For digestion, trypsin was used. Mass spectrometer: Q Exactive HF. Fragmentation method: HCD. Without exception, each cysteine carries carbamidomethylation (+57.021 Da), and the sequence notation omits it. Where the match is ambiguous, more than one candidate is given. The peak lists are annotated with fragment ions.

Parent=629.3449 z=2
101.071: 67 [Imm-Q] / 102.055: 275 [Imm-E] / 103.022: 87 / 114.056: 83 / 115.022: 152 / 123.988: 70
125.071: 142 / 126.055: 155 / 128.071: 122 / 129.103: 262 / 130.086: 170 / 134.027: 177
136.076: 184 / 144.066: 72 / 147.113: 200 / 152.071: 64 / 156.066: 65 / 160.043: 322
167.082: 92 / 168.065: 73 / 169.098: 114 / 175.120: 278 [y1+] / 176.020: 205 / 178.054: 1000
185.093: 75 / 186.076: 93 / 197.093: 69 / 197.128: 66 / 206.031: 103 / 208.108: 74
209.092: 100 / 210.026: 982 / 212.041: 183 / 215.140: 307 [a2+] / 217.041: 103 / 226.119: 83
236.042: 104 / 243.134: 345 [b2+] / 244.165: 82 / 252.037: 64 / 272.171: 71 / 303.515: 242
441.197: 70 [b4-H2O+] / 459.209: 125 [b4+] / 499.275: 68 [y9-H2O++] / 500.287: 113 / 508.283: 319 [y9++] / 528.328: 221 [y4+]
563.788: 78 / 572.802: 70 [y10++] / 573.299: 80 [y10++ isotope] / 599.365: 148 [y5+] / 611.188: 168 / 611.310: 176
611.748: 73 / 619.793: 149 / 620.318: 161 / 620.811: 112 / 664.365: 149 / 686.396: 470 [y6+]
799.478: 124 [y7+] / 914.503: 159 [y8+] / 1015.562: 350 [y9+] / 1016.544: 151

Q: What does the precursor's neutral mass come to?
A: 1256.675 Da. Working: subtract the proton mass 1.00728 from the m/z, then multiply by 2.

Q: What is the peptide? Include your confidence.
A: IETDLSAPQKR
Match confidence: firm
Lower-ranked matches: n/a

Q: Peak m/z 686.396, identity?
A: Ion: y6+. m/z: 686.396. Corresponds to the last 6 residues (SAPQKR), charge 1+.